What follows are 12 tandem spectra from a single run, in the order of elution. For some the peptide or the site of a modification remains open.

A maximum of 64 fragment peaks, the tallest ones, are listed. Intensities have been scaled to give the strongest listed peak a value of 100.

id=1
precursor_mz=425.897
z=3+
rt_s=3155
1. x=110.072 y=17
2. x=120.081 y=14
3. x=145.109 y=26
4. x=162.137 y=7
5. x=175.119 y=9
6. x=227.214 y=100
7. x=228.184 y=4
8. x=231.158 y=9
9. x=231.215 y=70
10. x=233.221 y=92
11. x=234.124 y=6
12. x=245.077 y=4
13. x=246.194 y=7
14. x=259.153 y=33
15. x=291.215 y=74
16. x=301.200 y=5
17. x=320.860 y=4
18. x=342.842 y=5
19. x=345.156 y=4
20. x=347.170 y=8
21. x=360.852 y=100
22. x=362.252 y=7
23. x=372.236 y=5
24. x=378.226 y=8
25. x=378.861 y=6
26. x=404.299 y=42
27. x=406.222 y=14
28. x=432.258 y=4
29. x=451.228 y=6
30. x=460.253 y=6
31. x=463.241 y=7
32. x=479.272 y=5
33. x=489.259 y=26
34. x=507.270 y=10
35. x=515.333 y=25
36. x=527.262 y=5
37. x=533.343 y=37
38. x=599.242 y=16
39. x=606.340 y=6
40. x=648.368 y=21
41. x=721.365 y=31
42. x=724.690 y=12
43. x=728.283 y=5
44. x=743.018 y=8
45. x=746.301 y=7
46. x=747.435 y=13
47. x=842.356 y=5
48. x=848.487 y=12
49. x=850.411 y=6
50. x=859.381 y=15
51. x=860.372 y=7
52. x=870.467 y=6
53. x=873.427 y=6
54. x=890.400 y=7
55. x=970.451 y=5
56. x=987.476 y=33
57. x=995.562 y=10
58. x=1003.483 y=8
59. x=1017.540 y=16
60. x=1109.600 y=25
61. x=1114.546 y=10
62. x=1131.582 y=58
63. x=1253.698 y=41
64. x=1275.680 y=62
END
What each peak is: 120.081 [imm. F]; 145.109 [cleaved tag]; 231.158 [a1]; 259.153 [b1]; 291.215 [y1]; 378.226 [a2]; 404.299 [y2]; 406.222 [b2]; 479.272 [a3]; 489.259 [b3-H2O]; 507.270 [b3]; 606.340 [b4]; 721.365 [b5]; 870.467 [y6]; 1017.540 [y7]; 1275.680 [p]
Candidates:
#1 (itraq4)-NFTVDELK(itraq4) and a sodium ion in place of a proton (+21.982 Da), position not fixed by the fragments	90%
Precursor neutral mass: 1274.669 Da

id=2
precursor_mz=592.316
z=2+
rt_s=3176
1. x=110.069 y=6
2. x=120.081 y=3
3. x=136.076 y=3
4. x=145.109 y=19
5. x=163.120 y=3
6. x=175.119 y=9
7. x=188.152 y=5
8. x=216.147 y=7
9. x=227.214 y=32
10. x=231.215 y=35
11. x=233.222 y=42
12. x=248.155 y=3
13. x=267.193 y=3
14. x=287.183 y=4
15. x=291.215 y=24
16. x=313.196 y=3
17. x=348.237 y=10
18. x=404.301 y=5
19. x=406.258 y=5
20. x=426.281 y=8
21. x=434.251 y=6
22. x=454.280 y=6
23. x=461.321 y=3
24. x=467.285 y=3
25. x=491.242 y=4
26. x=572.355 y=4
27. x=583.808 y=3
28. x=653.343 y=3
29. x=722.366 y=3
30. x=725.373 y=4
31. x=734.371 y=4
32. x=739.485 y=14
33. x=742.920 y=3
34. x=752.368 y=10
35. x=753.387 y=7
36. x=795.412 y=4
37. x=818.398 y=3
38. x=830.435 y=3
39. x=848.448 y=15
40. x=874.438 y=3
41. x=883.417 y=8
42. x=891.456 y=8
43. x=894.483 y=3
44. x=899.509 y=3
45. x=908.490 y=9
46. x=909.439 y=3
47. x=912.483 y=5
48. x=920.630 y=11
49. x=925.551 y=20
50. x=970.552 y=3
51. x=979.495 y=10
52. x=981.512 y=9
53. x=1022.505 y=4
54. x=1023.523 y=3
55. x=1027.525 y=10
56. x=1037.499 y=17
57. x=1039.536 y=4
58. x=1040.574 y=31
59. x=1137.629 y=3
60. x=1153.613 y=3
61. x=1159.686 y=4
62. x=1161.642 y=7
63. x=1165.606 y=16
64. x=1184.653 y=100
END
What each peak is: -
Candidates: no peptide assigned
Precursor neutral mass: 1182.617 Da

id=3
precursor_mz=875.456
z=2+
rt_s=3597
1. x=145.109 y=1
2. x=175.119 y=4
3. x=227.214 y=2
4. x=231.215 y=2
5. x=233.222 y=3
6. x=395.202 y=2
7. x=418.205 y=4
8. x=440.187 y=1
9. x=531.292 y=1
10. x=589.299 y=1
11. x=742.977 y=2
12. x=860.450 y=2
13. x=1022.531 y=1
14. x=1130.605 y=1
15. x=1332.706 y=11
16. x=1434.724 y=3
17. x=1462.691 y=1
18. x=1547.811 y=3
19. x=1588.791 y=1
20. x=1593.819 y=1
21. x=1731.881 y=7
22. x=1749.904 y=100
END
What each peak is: -
Candidates: not identified
Precursor neutral mass: 1748.897 Da

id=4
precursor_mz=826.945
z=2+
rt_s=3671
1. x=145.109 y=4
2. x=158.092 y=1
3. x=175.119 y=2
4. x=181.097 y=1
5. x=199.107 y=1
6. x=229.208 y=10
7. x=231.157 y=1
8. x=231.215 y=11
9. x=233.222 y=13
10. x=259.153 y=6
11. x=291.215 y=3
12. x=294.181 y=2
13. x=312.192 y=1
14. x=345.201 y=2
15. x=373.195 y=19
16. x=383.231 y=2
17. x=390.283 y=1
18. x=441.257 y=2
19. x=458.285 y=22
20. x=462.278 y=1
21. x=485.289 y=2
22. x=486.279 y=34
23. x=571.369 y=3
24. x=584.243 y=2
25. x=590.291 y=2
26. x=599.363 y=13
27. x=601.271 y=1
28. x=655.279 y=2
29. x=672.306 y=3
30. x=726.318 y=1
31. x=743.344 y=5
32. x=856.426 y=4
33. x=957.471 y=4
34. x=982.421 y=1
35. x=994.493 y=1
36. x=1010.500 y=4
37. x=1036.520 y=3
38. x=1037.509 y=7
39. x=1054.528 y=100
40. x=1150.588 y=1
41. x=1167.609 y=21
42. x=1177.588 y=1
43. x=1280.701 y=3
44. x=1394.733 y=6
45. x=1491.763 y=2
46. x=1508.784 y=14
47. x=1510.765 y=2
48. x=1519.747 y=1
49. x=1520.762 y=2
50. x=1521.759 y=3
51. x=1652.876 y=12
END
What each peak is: 145.109 [cleaved tag]; 158.092 [y1-NH3]; 175.119 [y1]; 181.097 [int(PT-H2O)]; 199.107 [int(PT)]; 231.157 [a1]; 259.153 [b1]; 294.181 [int(LPT-H2O)]; 312.192 [int(LPT)]; 345.201 [a2]; 373.195 [b2]; 383.231 [int(PTLA)]; 458.285 [a3]; 486.279 [b3]; 571.369 [a4]; 584.243 [y6-NH3]; 599.363 [b4]; 601.271 [y6]; 655.279 [y7-NH3]; 672.306 [y7]; 726.318 [y8-NH3]; 743.344 [y8]; 856.426 [y9]; 957.471 [y10]; 1036.520 [y11-H2O]; 1037.509 [y11-NH3]; 1054.528 [y11]; 1150.588 [y12-NH3]; 1167.609 [y12]; 1280.701 [y13]; 1394.733 [y14]; 1652.876 [p]
Candidates:
#1 (itraq4)-NNLLPTLAANAN(-nh3)GSR	35%
#2 (itraq4)-NNLLPTLAAN(-nh3)ANGSR	35%
The fragments leave the site open.
Precursor neutral mass: 1651.875 Da

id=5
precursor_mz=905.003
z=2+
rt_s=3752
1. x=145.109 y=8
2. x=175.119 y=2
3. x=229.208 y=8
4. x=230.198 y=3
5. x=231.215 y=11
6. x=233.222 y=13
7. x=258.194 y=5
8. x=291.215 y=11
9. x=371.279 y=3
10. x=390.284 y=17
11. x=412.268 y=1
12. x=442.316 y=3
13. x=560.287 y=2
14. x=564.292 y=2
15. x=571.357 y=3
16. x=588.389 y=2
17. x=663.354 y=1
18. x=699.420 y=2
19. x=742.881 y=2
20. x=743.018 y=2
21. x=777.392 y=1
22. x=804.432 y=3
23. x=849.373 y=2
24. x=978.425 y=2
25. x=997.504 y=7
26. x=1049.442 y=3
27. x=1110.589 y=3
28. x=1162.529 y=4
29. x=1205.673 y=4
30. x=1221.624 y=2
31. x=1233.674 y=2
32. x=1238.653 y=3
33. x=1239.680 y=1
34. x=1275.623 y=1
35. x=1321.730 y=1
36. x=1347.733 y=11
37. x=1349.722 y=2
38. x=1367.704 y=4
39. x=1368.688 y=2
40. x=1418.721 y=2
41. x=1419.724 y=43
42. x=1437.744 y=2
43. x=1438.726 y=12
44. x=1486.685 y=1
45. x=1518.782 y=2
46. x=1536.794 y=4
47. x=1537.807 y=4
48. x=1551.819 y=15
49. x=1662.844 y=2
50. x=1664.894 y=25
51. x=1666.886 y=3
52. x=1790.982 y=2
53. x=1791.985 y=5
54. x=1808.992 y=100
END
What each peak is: 145.109 [cleaved tag]; 230.198 [a1]; 258.194 [b1]; 291.215 [y1]; 371.279 [b2]; 390.284 [y2]; 442.316 [b3]; 571.357 [b4]; 699.420 [b5]; 997.504 [y8]; 1110.589 [y9]; 1221.624 [y10-NH3]; 1233.674 [b10]; 1238.653 [y10]; 1367.704 [y11]; 1419.724 [b12]; 1438.726 [y12]; 1518.782 [b13]; 1551.819 [y13]; 1808.992 [p]
Candidates:
#1 (itraq4)-IIAEQLGVNEADVK(itraq4) plus a sodium ion in place of a proton (+21.982 Da), site not determined	90%
Protein's organism: Neisseria gonorrhoeae; Precursor neutral mass: 1807.991 Da

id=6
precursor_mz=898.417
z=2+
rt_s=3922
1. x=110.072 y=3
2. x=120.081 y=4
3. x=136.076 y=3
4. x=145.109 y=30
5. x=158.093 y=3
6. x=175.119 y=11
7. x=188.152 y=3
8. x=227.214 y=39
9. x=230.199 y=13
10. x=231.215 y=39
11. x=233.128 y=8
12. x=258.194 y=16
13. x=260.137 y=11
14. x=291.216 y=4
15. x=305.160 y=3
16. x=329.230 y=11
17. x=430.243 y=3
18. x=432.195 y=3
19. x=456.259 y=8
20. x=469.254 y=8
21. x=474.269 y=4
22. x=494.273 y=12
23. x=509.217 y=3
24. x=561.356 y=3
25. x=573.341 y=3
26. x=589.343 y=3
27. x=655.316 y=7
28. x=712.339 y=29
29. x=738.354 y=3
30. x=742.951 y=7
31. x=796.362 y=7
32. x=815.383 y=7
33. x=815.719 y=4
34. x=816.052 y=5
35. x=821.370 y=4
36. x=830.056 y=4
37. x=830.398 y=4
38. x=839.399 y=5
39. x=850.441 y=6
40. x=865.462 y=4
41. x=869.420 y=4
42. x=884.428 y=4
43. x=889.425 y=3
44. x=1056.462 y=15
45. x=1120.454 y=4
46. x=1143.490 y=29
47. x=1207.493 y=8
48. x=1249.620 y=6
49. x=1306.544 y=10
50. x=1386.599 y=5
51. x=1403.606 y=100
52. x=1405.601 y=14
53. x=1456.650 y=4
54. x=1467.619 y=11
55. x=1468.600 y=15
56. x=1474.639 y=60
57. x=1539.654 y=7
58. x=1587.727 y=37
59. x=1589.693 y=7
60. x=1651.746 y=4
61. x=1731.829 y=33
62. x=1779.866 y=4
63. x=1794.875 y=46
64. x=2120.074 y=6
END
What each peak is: 120.081 [imm. F]; 136.076 [imm. Y]; 145.109 [cleaved tag]; 158.093 [y1-NH3]; 175.119 [y1]; 230.199 [a1]; 258.194 [b1]; 305.160 [y2-NH3]; 329.230 [b2]; 469.254 [y3]; 589.343 [b4]; 655.316 [y5]; 738.354 [y6-CH4SO]; 839.399 [y7-CH4SO]; 889.425 [p-H2O++]; 1056.462 [y9-CH4SO]; 1120.454 [y9]; 1143.490 [y10-CH4SO]; 1207.493 [y10]; 1306.544 [y11-CH4SO]; 1403.606 [y12-CH4SO]; 1456.650 [b12-H2O]; 1467.619 [y12]; 1474.639 [b12]
Candidates:
#1 (itraq4)-IAPYSGC(cam)TM(ox)GEFFR	99%
Molecular formula: C77[13C]3H118N19[15N]O23S2; Protein's organism: Neisseria gonorrhoeae; Precursor neutral mass: 1794.819 Da

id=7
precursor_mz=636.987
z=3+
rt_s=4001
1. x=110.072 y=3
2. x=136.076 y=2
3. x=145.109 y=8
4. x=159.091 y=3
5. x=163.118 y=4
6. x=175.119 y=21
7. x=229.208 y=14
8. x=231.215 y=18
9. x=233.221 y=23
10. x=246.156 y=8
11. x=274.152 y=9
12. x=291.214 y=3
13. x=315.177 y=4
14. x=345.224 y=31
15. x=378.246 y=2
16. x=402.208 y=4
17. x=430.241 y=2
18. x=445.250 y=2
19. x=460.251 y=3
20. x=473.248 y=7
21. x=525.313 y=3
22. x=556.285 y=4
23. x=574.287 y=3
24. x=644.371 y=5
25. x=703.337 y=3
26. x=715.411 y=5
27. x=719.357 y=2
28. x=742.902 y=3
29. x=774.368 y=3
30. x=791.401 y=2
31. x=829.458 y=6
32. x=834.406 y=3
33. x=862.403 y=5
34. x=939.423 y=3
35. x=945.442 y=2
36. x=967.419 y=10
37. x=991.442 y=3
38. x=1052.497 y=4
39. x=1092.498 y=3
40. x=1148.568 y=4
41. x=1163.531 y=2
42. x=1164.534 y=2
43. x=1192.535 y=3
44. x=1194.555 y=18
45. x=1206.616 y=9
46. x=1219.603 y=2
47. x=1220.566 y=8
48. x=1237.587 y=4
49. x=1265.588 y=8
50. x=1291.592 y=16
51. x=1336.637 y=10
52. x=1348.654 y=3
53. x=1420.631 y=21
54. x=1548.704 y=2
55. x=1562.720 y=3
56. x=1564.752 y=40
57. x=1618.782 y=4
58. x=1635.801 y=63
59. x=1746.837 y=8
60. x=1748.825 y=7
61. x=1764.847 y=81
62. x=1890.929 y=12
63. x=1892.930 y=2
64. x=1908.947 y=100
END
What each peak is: -
Candidates: no peptide assigned
Precursor neutral mass: 1907.939 Da

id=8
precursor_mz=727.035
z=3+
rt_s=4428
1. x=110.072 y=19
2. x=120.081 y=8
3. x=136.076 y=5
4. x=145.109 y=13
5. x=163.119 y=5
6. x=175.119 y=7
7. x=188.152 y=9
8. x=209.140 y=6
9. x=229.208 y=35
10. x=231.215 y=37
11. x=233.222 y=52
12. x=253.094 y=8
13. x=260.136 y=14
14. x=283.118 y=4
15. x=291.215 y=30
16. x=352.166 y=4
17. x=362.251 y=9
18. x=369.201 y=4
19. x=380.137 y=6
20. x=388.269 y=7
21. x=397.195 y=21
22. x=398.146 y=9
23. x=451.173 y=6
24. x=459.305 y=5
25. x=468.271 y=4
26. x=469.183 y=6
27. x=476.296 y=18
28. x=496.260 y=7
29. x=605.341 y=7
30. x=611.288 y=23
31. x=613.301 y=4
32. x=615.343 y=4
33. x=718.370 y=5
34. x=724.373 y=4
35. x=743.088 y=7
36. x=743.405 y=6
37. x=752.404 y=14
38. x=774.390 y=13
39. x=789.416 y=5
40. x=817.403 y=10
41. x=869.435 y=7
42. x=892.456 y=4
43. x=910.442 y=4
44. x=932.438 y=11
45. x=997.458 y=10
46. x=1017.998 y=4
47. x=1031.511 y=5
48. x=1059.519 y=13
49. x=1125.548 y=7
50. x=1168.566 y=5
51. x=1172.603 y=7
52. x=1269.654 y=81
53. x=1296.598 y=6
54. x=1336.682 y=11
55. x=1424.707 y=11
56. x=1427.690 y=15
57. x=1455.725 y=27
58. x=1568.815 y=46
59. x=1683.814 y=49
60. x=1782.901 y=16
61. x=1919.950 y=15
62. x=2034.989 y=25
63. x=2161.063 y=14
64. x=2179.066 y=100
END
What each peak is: 110.072 [imm. H]; 120.081 [imm. F]; 145.109 [cleaved tag]; 260.136 [b1]; 291.215 [y1]; 362.251 [y2]; 369.201 [a2]; 397.195 [b2]; 468.271 [a3]; 476.296 [y4]; 496.260 [b3]; 605.341 [y5]; 611.288 [b4]; 724.373 [b5]; 752.404 [y6]; 910.442 [b7]; 1059.519 [y9]; 1172.603 [y10]; 1269.654 [y11]; 1427.690 [b12]; 1455.725 [y13]; 1568.815 [y14]; 1683.814 [y15]; 1782.901 [y16]; 1919.950 [y17]
Candidates:
#1 (itraq4)-DHVDLGEPLGLDFEGGAK(itraq4) and a sodium ion in place of a proton (+21.982 Da), position not fixed by the fragments	90%
Protein's organism: Neisseria gonorrhoeae; Precursor neutral mass: 2178.083 Da

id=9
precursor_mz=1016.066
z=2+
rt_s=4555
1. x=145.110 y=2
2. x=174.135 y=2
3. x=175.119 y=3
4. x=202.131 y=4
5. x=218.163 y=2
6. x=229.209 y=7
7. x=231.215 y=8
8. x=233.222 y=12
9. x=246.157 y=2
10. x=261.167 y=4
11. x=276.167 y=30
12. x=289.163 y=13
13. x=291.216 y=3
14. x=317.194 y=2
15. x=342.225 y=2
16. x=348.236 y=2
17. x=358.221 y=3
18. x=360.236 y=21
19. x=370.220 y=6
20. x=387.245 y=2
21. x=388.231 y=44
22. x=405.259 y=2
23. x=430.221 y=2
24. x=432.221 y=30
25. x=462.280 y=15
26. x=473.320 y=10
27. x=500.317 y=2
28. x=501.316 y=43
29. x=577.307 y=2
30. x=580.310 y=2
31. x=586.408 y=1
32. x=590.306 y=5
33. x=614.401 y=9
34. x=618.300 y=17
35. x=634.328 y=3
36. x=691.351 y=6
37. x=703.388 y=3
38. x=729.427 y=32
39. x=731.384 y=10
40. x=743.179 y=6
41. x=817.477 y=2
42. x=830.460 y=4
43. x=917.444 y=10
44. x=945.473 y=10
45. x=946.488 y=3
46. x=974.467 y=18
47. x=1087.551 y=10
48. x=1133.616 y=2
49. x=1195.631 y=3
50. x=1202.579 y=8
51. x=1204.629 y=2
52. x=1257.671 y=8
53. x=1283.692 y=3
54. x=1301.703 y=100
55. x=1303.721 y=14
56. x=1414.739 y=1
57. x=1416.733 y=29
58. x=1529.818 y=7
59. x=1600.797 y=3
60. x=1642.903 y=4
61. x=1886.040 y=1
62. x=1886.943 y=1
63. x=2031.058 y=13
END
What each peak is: 145.110 [cleaved tag]; 174.135 [a1]; 175.119 [y1]; 202.131 [b1]; 261.167 [a2]; 276.167 [y2]; 289.163 [b2]; 360.236 [a3]; 370.220 [b3-H2O]; 388.231 [b3]; 473.320 [a4]; 501.316 [b4]; 586.408 [a5]; 614.401 [b5]; 729.427 [b6]; 817.477 [y7]; 1133.616 [y10]; 1283.692 [y12-H2O]; 1301.703 [y12]; 1416.733 [y13]; 1529.818 [y14]; 1642.903 [y15]
Candidates:
#1 (itraq4)-GSVLIDPATNTLIVTDTR picked at isotope +1	99%
Molecular formula: C85[13C]3H152N23[15N]O30; Protein's organism: Neisseria gonorrhoeae; Precursor neutral mass: 2030.117 Da (M+1 peak)

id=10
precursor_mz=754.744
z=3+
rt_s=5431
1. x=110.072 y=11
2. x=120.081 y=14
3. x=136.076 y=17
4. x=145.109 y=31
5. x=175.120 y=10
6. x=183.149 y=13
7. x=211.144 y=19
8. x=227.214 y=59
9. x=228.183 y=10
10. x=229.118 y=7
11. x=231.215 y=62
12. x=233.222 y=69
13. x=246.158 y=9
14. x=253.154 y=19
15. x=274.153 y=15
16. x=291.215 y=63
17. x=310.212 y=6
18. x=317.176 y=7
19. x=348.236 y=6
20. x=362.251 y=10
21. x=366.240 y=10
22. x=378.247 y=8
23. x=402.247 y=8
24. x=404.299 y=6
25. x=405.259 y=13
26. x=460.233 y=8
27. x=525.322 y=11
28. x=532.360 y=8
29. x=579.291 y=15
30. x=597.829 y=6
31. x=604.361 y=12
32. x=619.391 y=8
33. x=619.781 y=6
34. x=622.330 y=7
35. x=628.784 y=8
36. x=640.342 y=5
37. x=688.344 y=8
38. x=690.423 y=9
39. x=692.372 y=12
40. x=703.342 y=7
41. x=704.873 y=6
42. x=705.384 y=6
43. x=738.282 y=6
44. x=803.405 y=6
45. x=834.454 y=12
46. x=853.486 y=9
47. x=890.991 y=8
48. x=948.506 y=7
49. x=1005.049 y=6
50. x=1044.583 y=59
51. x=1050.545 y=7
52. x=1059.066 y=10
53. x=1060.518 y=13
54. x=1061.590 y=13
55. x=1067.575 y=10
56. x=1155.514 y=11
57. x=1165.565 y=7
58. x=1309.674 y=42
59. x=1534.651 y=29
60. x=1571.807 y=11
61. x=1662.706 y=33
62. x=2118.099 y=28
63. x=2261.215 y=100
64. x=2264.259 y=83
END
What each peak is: 136.076 [imm. Y]; 145.109 [cleaved tag]; 246.158 [a1]; 274.153 [b1]; 291.215 [y1]; 405.259 [y2]; 460.233 [b2]; 597.829 [b7++]; 619.391 [y4]; 622.330 [int(AYK(itraq4)D)]; 688.344 [b4]; 690.423 [y5]; 704.873 [b9++]; 853.486 [y6]; 1050.545 [y8-NH3]; 1067.575 [y8]; 1309.674 [b8]; 1571.807 [b10]; 2261.215 [p]
Candidates:
#1 (itraq4)-EWVEAYK(itraq4)DVYATLNK(itraq4) picked at isotope +1	99%
Molecular formula: C97[13C]9H161N22[15N]3O29; Protein's organism: Neisseria gonorrhoeae; Precursor neutral mass: 2261.210 Da (M+1 peak)

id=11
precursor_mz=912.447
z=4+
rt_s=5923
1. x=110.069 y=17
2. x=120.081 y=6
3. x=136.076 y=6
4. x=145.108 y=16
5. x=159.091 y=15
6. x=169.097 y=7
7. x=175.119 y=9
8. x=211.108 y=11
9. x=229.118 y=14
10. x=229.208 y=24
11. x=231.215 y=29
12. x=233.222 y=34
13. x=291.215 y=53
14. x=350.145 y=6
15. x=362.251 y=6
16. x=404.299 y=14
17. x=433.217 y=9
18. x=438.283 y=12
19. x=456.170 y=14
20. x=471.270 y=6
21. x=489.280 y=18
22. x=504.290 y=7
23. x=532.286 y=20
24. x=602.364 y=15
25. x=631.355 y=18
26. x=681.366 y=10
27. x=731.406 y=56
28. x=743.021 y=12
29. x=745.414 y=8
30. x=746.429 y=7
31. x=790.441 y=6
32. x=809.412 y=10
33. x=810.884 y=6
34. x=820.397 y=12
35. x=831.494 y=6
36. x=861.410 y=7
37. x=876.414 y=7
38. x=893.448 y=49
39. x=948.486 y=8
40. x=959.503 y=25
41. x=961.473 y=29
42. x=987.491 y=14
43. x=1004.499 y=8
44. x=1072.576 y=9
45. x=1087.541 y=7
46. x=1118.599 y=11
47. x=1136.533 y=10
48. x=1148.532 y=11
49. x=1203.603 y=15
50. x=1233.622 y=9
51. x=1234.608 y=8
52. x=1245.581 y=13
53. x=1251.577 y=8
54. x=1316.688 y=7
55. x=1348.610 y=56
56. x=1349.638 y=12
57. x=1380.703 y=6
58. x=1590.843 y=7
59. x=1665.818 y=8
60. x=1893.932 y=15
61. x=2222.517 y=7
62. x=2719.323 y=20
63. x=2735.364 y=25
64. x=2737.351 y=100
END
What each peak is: 120.081 [imm. F]; 145.108 [cleaved tag]; 159.091 [imm. W]; 291.215 [y1]; 438.283 [y2]; 456.170 [int(EPDN)]; 471.270 [b4-H2O]; 489.280 [b4]; 602.364 [b5]; 681.366 [y4]; 731.406 [b6]; 876.414 [y6-NH3]; 893.448 [y6]; 959.503 [b8]; 1072.576 [b9]; 1136.533 [y9]; 1251.577 [y10]; 1348.610 [y11]
Candidates:
#1 (itraq4)-TGSVIEPMLTSQWFVAM(ox)SATPN(deam)GGEPDNEFK(itraq4) picked at isotope +1	80%
#2 (itraq4)-TGSVIEPMLTSQWFVAM(ox)SATPNGGEPDNEFK(itraq4) picked at isotope +2	10%
The extra dalton could be deamidation or an isotope peak.
Protein's organism: Neisseria gonorrhoeae; Precursor neutral mass: 3645.759 Da (M+1 peak)

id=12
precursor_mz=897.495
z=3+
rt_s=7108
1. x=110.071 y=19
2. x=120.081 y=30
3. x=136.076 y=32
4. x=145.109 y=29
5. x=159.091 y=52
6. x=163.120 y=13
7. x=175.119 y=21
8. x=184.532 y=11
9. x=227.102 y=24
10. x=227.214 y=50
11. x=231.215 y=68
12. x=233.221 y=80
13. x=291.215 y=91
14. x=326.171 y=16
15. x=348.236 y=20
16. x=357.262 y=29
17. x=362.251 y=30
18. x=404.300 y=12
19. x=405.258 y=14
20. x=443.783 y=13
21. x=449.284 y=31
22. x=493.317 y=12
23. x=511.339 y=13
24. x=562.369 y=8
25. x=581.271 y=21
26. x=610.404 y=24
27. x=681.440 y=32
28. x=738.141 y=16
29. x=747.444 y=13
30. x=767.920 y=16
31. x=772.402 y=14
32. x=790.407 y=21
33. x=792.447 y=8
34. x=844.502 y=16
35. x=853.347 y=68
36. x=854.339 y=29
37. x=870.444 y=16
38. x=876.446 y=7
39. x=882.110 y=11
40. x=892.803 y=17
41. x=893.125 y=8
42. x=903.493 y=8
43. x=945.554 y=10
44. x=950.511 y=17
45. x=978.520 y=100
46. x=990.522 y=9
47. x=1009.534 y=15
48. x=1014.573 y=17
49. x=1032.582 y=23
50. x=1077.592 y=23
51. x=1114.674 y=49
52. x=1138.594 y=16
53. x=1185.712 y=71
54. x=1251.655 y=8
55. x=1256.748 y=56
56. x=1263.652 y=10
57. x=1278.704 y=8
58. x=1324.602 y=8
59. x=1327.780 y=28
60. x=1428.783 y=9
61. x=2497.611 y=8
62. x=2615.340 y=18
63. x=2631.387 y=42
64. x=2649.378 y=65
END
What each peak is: 145.109 [cleaved tag]; 291.215 [y1]; 404.300 [y2]; 747.444 [y6]; 772.402 [b7-H2O]; 790.407 [b7]; 903.493 [b8]; 990.522 [b9]
Candidates:
#1 (itraq4)-TVSATGEISPSNLVSVGAQASGQIK(itraq4) picked at isotope +1	70%
Precursor neutral mass: 2689.463 Da (M+1 peak)

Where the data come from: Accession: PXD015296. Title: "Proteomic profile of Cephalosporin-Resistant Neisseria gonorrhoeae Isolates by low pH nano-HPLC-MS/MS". The analysed material came from Neisseria gonorrhoeae. The study compares the whole-cell proteomes of three extended-spectrum cephalosporin-resistant Neisseria gonorrhoeae clinical isolates with the susceptible reference strain ATCC 49226 to explore resistance mechanisms. All four strains were labelled with iTRAQ 4plex, mixed, and fractionated by high-pH reversed-phase chromatography before low-pH nano-LC-MS/MS. Recorded for this sample: material: cells; medium: GC agar; time: 20 h growth; extract: whole-cell lysate, tryptic peptides; itraq channels: reference strain ATCC 49226 (114) and three cephalosporin-resistant clinical isolates (115, 116, 117). Proteolysis was carried out with trypsin. The instrument was Q Exactive.